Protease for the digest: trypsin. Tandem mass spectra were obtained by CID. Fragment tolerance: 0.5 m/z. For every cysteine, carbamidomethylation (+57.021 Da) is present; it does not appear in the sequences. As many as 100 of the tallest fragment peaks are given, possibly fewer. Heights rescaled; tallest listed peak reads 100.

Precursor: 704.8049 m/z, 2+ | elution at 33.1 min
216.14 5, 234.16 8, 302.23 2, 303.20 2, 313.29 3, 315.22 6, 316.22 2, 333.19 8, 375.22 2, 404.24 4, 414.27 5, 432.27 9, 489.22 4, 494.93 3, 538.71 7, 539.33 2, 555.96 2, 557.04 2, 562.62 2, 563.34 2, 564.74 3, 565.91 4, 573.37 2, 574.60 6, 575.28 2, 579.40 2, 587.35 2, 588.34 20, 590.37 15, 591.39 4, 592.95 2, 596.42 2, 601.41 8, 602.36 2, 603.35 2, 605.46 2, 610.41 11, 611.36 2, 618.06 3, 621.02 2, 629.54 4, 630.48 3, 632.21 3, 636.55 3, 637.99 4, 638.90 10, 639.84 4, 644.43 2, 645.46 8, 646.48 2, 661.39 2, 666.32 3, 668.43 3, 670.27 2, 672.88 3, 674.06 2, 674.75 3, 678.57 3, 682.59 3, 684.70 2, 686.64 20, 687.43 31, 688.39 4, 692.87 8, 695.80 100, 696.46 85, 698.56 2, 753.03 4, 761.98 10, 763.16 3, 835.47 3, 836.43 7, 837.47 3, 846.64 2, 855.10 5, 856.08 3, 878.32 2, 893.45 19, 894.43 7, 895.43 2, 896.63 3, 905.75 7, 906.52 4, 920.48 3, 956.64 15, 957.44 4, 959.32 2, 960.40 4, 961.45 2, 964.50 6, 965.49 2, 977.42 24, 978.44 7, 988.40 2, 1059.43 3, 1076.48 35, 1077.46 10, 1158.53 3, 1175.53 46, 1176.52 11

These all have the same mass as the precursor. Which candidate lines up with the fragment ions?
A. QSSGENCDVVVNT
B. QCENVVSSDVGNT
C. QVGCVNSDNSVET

(A)

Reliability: 99%
Fragment assignments: y2+ (234.16) | b3+ (303.20) | y3-H2O+ (315.22) | y3+ (333.19) | y4-H2O+ (414.27) | y4+ (432.27) | b5+ (489.22) | a6+ (575.28) | b6+ (603.35) | prec-H2O++ (695.80) | b8+ (878.32) | y8+ (920.48) | b9-H2O+ (959.32) | b9-NH3+ (960.40) | b9-NH3+ iso1 (961.45) | b9+ (977.42) | b9+ iso1 (978.44) | b10-NH3+ (1059.43) | b10+ (1076.48) | b10+ iso1 (1077.46) | b11-NH3+ (1158.53) | b11+ (1175.53)